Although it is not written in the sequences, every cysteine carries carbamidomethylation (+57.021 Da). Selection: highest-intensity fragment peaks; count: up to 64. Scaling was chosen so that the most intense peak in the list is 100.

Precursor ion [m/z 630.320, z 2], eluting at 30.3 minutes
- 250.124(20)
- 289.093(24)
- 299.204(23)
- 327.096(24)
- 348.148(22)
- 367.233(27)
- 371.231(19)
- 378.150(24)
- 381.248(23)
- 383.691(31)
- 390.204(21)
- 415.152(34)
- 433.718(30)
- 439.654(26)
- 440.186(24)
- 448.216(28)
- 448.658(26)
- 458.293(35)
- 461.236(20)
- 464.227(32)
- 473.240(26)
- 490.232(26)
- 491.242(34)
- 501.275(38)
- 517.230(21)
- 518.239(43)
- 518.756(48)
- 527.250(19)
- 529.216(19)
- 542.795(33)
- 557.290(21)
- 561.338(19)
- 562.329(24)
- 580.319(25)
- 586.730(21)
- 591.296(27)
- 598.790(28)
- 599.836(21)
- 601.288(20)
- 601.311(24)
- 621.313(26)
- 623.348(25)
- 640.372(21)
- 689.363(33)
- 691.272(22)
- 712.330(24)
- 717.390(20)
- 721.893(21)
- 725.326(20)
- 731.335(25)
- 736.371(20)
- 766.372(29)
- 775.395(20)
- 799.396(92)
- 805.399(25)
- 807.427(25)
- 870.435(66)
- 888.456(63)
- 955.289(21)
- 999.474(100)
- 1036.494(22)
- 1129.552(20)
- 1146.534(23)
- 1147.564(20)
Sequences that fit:
1. IFEAPTQYYK (high, 99%)
Calculated mass: 1258.6234 Da; Explained intensity: 23%; Bond coverage: 6 of 9; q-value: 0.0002; Protein: Dihydrodipicolinate synthase family protein (BruAb1_2025, Q57AK8); Taxon: Brucella abortus; Measured neutral mass: 1258.625 Da; Residues whose order the peaks leave open: P5-T6, Y8-K10
Fragment matches:
ion	m/z
b3	390.204
b4	461.236
y3	473.240
y8-H2O²⁺	491.242
y4	601.288
precursor-H2O²⁺	621.313
y6	799.396
y7	870.435
y8	999.474
y9	1146.534

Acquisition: Sampled organism(s): Brucella abortus. The sample: material: cell lysate; extract: Strep-tag affinity pull-down of MpcA (MagStrep XT beads). Peptides were generated by digestion with trypsin. Instrument | timsTOF Pro.